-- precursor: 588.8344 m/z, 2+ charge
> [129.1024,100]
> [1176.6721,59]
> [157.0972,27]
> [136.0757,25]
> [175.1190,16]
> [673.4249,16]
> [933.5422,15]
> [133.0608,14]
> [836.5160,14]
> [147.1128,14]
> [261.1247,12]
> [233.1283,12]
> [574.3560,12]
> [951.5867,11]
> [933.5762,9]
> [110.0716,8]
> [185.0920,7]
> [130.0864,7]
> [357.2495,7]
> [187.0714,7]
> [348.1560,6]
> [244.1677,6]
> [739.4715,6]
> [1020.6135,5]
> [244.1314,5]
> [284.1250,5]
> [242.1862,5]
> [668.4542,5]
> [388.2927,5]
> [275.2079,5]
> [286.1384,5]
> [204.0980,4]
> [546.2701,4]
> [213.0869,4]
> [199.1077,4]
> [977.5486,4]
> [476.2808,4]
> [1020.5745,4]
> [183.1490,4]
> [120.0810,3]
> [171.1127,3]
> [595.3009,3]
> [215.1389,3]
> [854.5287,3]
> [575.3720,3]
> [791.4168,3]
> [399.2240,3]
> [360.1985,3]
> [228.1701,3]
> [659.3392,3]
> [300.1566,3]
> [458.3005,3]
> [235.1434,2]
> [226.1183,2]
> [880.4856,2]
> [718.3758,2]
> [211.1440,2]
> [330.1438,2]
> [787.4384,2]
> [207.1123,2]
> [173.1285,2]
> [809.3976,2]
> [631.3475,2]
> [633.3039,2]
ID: GVSPYVGELKK
Confidence: 0.99
Close rivals: none
Mods: none
Elemental formula: C54H89N13O16
Theoretical neutral mass: 1175.6550 Da
Explained intensity: 55%
Bond coverage: 7 of 10
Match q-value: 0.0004
Peaks accounted for:
mz,ion
129.1024,a(2)+
130.0864,y(1)-NH3+
136.0757,imm(Y)
147.1128,y(1)+
157.0972,b(2)+
185.0920,internal SP
187.0714,internal GE
226.1183,b(3)-H2O+
233.1283,internal PY-CO
242.1862,internal LK
244.1314,b(3)+
261.1247,internal PY
275.2079,y(2)+
286.1384,internal VGE
300.1566,internal GEL
330.1438,internal SPY-H2O
348.1560,internal SPY
388.2927,y(3)+
399.2240,internal VGEL
574.3560,y(5)+
659.3392,internal PYVGEL
673.4249,y(6)+
933.5422,y(8)+
1020.5745,y(9)+

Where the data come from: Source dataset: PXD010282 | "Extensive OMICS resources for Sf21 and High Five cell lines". The study covers Spodoptera frugiperda and Trichoplusia ni. Sample details: strain: Sf21; material: cells; extract: tryptic peptides, high pH reversed-phase prefractionated; method: MaxQuant Andromeda peak list, HCD FTMS. The peptides come from proteins digested with trypsin. Charge deconvolution was applied to those fragments whose charge was readable.